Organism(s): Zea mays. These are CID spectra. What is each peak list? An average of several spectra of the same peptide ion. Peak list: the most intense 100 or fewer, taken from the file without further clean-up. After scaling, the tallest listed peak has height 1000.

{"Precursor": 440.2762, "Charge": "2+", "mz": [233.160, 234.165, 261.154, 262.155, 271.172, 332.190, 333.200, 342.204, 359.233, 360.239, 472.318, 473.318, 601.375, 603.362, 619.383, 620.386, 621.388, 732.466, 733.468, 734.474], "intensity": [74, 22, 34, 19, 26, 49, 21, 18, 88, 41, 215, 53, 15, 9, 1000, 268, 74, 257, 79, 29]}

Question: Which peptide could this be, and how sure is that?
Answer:
- FLFLAIR (high, 99%)

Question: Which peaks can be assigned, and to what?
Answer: a2+ 233.160; a2+ isotope 234.165; b2+ 261.154; y2-NH3+ 271.172; internal FLA 332.190; y3-NH3+ 342.204; y3+ 359.233; y3+ isotope 360.239; y4+ 472.318; y4+ isotope 473.318; y5+ 619.383; y5+ isotope 620.386; y5+ 2nd isotope 621.388; y6+ 732.466; y6+ isotope 733.468; y6+ 2nd isotope 734.474

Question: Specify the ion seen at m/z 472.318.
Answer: At m/z 472.318: y4+, corresponding to the last 4 residues (LAIR), charge 1+.

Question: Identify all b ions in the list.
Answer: b2.

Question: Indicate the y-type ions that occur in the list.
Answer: y3, y4, y5 and y6.

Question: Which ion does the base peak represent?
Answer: m/z 619.383 is labelled y5+, which refers to the last 5 residues (FLAIR), charge 1+.